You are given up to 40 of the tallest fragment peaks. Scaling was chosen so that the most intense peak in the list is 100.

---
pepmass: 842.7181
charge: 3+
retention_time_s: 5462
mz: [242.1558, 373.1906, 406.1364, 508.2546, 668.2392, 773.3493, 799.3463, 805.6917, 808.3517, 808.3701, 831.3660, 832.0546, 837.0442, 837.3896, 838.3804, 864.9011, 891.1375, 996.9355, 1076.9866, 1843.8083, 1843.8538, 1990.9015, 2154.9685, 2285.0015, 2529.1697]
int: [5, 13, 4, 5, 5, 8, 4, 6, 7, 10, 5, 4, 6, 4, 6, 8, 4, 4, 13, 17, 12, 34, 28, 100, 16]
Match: LQMYFDIAC[Carbamidomethyl]EFISDRDSPYR
Est. probability: 90%
Next best: none close
PTMs: carbamidomethylation on C9 | Monoisotopic mass: 2525.1355 Da | Precursor mass error: -1.2 ppm | Bond coverage: 6 of 19 | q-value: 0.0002
Marked peaks:
* 373.1906 = b_3
* 799.3463 = y_13-H2O++
* 808.3701 = y_13++
* 837.0442 = prec-NH3+++
* 864.9011 = y_14++
* 1843.8083 = y_15
* 1990.9015 = y_16
* 2285.0015 = y_18

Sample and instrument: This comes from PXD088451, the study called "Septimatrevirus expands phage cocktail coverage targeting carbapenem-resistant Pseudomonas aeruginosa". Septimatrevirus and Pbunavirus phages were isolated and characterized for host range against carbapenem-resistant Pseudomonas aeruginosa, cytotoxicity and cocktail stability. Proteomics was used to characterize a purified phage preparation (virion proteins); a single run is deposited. Proteins were subjected to digestion with trypsin. Recorded on timsTOF HT.